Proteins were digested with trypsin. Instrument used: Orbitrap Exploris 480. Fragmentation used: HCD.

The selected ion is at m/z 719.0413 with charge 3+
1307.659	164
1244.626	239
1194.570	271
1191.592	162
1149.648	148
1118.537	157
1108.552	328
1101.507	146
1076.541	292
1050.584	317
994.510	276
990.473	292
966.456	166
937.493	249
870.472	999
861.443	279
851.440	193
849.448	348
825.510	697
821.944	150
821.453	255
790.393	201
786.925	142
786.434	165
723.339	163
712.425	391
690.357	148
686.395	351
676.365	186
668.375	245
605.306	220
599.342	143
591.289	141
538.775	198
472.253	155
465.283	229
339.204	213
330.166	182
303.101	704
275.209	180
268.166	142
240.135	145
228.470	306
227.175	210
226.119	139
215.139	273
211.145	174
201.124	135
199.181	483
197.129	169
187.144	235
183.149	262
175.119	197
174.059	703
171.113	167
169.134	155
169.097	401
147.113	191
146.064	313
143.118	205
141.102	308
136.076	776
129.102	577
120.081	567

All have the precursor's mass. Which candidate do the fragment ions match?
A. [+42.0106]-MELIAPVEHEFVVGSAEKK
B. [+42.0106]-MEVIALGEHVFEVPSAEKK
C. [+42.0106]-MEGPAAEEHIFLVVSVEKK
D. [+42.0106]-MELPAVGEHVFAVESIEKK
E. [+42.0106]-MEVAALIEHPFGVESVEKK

Answer: D ([+42.0106]-MELPAVGEHVFAVESIEKK). The matched b and y ions number 6 for A, 4 for B, 4 for C, 8 for D and 4 for E.

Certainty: 0.99
Peak identities: 147.113: y1 | 275.209: y2 | 1050.584: y9 | 1149.648: y10 | 821.944: y15^2 | 870.472: y16^2 | 174.059: b1 | 303.101: b2 | 129.102: y1-18 | 146.064: a1 | 268.166: internal PAV | 330.166: internal ESI | 591.289: internal PAVGEH | 120.081: Imm-F
Looks chimeric with: KLELDILPLQEANAELSEK (3+), giving 599.342: b5 | 712.425: b6 | 790.393: y7 | 825.510: b7 | 990.473: y9 | 1118.537: y10